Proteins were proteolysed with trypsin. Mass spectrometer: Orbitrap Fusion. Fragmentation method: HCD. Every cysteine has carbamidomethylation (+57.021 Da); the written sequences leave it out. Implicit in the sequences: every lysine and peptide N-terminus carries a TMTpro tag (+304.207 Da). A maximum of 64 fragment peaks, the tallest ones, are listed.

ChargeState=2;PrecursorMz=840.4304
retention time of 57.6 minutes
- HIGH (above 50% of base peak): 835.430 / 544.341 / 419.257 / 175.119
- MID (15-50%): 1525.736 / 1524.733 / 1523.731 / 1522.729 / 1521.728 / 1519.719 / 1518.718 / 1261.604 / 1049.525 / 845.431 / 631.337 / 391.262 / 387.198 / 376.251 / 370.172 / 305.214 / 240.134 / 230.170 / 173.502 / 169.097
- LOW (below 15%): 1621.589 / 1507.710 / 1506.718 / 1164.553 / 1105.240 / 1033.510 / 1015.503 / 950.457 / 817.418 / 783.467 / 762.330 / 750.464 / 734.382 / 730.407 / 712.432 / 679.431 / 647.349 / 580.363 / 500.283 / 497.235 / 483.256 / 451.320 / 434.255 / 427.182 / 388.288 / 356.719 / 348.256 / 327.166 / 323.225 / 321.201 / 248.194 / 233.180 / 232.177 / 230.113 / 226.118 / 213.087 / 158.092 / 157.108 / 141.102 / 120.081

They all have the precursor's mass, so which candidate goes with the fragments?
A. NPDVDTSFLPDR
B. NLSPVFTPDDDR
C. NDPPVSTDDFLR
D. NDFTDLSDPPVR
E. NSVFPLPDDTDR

The answer is NPDVDTSFLPDR, option A. Series b and y, matched ions: 15 for A, 3 for B, 5 for C, 3 for D and 3 for E.

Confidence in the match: high
Interpreted peaks: 175.119 y1, 387.198 y3, 500.283 y4, 647.349 y5, 734.382 y6, 835.430 y7, 950.457 y8, 1049.525 y9, 1164.553 y10, 1261.604 y11, 419.257 b1, 631.337 b3, 730.407 b4, 845.431 b5, 1033.510 b7, 157.108 y1-18, 158.092 y1-17, 370.172 y3-17, 483.256 y4-17, 817.418 y7-18, 1015.503 b7-18, 391.262 a1, 213.087 PD internal, 427.182 PDVD internal, 120.081 imm(F), 305.214 intact tag